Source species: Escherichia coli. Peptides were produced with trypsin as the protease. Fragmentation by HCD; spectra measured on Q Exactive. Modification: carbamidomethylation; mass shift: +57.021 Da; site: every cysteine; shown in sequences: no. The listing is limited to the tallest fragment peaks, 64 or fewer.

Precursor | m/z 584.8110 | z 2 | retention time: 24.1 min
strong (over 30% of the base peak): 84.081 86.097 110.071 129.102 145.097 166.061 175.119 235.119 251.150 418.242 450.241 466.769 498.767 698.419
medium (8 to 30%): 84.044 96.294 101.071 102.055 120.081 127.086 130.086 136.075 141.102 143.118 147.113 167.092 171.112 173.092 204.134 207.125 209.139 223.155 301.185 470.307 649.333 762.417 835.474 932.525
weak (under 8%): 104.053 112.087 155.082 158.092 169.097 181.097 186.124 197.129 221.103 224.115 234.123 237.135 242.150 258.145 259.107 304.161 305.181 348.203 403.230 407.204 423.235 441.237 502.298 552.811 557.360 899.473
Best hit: TAPHIM[Oxidation]VVER 99%
Elemental formula: C50H85N15O15S
Theoretical neutral mass: 1167.6070 Da
Precursor error: +0.4 ppm
Matched intensity: 52%
Bonds covered: 8 of 9
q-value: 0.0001
Organism: Escherichia coli
Measured neutral mass: 1167.607 Da
Order not fixed by the main ion series: T1-A2
Annotation:
m/z 110.071: Imm-H
m/z 498.767: y8++
m/z 450.241: y7++
m/z 698.419: y6-CH4SO+
m/z 86.097: Imm-L/I
m/z 175.119: y1+
m/z 418.242: y7-CH4SO++
m/z 466.769: y8-CH4SO++
m/z 145.097: a2+
m/z 762.417: y6+
m/z 649.333: y5+
m/z 835.474: y7-CH4SO+
m/z 84.044: Imm-E-H2O
m/z 173.092: b2+
m/z 932.525: y8-CH4SO+
m/z 102.055: Imm-E
m/z 899.473: y7+
m/z 348.203: PHI internal
m/z 502.298: y4+
m/z 407.204: b4+
m/z 242.150: a3+
m/z 155.082: b2-H2O+
m/z 158.092: y1-NH3+
m/z 552.811: p-CH4SO++
m/z 441.237: y7-H2O++
m/z 304.161: y2+
m/z 104.053: Imm-M
m/z 112.087: Imm-R-NH3
m/z 403.230: y3+